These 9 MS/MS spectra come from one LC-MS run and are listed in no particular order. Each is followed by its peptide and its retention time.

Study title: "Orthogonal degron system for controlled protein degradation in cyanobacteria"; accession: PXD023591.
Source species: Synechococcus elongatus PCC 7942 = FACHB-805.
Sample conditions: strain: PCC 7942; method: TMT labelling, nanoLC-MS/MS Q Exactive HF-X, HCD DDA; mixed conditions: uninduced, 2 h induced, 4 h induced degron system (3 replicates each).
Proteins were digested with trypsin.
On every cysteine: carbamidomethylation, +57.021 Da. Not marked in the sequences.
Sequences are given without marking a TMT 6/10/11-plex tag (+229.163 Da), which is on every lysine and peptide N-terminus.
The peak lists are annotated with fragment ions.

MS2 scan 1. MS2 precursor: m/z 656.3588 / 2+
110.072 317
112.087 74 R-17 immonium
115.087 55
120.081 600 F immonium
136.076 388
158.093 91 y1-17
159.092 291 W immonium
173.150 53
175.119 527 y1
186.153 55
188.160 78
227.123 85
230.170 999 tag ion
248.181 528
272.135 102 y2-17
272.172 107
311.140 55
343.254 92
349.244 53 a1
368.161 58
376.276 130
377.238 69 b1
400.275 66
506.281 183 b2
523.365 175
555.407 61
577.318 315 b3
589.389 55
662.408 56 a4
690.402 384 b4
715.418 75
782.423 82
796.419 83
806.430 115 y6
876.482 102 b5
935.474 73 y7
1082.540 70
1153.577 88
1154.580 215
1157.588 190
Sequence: FEAIWFNR, probability 99%
Elution time: 75.7 minutes

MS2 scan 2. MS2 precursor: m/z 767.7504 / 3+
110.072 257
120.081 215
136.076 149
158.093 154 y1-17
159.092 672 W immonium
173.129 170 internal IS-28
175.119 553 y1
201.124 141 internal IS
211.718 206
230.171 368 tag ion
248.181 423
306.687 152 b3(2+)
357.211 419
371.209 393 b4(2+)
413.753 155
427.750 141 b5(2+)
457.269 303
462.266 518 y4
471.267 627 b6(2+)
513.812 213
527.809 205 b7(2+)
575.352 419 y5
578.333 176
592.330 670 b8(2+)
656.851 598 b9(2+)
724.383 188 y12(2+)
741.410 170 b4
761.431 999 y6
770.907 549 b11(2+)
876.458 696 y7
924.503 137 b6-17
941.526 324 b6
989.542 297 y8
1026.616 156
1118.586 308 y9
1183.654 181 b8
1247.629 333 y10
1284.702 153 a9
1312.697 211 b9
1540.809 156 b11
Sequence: RPEEISIEEIDWLSSLR, probability 99%
Elution time: 84.1 minutes

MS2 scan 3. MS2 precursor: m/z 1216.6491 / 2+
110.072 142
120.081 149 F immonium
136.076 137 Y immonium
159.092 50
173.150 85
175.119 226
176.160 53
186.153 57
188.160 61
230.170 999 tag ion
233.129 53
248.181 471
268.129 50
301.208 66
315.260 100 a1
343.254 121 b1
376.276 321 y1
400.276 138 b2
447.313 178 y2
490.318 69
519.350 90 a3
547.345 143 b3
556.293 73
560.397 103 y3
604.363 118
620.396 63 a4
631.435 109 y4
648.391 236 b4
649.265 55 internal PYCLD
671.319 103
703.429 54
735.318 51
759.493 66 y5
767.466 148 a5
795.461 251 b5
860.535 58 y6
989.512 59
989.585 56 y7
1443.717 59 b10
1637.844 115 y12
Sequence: LGFTFPYCLDETQAIAK, probability 99%
Elution time: 90.9 minutes

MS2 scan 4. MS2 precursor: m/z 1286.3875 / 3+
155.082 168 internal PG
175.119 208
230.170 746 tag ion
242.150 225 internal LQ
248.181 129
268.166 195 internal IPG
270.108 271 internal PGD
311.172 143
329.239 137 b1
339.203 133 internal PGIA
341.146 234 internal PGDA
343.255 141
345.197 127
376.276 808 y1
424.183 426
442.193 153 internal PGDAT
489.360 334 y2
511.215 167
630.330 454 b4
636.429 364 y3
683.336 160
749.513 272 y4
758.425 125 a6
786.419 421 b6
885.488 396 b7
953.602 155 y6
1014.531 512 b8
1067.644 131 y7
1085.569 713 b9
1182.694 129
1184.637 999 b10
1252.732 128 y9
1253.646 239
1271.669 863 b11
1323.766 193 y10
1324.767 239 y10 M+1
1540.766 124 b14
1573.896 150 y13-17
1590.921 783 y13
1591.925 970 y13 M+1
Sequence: VGEDGVVEAVSPGDATLQVTIPGIAANNGFLFIK, probability 90%
Elution time: 112.2 minutes

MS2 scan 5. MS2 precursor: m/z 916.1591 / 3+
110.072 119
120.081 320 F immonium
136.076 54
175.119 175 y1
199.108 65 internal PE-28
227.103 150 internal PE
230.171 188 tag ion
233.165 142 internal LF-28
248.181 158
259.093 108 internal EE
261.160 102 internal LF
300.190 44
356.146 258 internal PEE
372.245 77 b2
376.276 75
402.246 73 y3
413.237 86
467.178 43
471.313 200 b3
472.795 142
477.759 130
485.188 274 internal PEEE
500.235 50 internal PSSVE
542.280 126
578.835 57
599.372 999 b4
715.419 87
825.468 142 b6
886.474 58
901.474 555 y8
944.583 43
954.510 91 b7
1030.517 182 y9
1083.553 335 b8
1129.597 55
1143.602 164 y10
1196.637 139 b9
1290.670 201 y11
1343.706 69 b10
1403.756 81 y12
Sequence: AAVQPEEELFIFIEPSSVEVQR, probability 99%
Elution time: 98.4 minutes

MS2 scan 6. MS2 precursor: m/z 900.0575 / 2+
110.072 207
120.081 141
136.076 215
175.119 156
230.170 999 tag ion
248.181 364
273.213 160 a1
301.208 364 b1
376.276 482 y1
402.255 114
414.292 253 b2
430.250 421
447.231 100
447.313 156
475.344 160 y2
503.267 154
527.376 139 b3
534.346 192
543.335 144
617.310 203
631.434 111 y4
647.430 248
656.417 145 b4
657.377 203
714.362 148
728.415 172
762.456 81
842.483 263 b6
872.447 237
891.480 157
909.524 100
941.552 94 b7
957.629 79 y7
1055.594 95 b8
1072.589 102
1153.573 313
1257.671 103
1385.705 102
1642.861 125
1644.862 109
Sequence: ALLEADVNLGVVK, probability 99%
Likely co-fragmented peptide: AEINAYFDISAK, 2+, precursor 900.50. Ions: 430.250 [b2]; 447.313 [y2]; 534.346 [y3]; 543.335 [b3]; 647.430 [y4]; 657.377 [b4]; 728.415 [b5]; 762.456 [y5]; 891.480 [b6]; 909.524 [y6]; 1072.589 [y7]; 1153.573 [b8]; 1257.671 [y9]
Elution time: 77.2 minutes

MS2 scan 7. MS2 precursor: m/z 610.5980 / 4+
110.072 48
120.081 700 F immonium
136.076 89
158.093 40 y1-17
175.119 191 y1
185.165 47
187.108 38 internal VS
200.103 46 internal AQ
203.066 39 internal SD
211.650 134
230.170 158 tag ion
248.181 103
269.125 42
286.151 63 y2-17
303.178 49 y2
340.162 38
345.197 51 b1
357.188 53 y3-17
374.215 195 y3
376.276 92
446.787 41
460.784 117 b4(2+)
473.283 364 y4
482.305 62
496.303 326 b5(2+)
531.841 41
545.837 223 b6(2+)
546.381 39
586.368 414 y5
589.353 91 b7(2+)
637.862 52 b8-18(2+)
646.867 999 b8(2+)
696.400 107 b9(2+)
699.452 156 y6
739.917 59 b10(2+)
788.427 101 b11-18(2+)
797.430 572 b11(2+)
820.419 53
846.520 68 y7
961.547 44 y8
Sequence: DKFAAVSDVSDFLLVAQR, probability 99%
Elution time: 85.9 minutes

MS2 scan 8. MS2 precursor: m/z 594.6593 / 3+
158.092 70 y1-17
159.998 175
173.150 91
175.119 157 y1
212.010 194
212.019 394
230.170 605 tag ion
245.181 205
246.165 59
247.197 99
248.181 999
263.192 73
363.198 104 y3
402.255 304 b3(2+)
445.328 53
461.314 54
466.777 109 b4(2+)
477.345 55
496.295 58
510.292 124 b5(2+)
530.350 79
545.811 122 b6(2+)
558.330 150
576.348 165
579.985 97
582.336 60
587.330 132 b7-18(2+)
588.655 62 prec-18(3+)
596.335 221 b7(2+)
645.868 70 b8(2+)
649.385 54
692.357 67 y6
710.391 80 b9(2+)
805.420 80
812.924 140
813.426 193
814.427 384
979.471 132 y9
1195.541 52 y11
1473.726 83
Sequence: KTDESATVETSR, probability 99%
Elution time: 19.5 minutes

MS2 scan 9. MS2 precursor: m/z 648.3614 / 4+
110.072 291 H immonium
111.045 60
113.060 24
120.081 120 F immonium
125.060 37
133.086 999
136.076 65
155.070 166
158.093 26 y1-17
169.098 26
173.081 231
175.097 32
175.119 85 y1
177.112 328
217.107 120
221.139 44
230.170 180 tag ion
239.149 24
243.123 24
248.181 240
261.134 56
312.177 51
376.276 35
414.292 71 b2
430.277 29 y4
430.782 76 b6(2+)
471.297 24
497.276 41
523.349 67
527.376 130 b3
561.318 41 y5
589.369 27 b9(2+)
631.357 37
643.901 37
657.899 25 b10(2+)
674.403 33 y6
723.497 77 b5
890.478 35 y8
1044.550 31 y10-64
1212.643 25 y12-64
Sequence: AIIPVHLFGHPAAM(ox)SEIMAIAR, probability 99%
Elution time: 68.4 minutes